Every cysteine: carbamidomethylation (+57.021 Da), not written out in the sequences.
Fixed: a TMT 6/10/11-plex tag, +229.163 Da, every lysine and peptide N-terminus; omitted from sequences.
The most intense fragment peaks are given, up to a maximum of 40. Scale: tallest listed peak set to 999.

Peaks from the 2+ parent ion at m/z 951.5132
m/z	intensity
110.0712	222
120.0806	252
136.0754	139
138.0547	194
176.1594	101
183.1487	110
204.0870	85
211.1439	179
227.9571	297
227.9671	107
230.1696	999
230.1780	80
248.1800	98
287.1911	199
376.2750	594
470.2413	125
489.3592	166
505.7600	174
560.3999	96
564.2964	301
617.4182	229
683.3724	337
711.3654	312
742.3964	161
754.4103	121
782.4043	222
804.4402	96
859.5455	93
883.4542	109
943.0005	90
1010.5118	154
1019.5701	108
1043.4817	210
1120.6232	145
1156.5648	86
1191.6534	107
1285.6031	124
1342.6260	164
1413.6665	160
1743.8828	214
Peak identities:
376.2750 → y1
489.3592 → y2
560.3999 → y3
617.4182 → y4
859.5455 → y6
1019.5701 → y7
1120.6232 → y8
1191.6534 → y9
287.1911 → b1
564.2964 → b3
711.3654 → b4
782.4043 → b5
883.4542 → b6
1043.4817 → b7
1156.5648 → b8
1285.6031 → b9
1342.6260 → b10
1413.6665 → b11
683.3724 → a4
754.4103 → a5
943.0005 → p-NH3++
120.0806 → immonium F
136.0754 → immonium Y
230.1696 → cleaved tag
Assignment: GYNFATCLEGALK
How sure: almost certain, 99%
Could also be: nothing close
Elemental formula: C80[13C]8H138N18[15N]2O24S
Precursor mass error: -0.2 ppm
Matched intensity: 69%
Precursor neutral mass: 1901.012 Da
Stretches of unproven order: Y2-N3

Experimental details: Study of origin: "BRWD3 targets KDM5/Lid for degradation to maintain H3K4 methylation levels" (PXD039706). The origin of the sample is Drosophila melanogaster. The study asks how the Cul4-DDB1 substrate receptor BRWD3 controls H3K4 methylation in Drosophila. Anti-HA immunoprecipitates from embryos expressing BRWD3-HA and from Oregon-R control embryos (three biological replicates each) were TMT-labelled, pooled and analysed together to find BRWD3 interactors. The digestion used trypsin. Acquisition details: instrument Orbitrap Fusion, fragmentation HCD.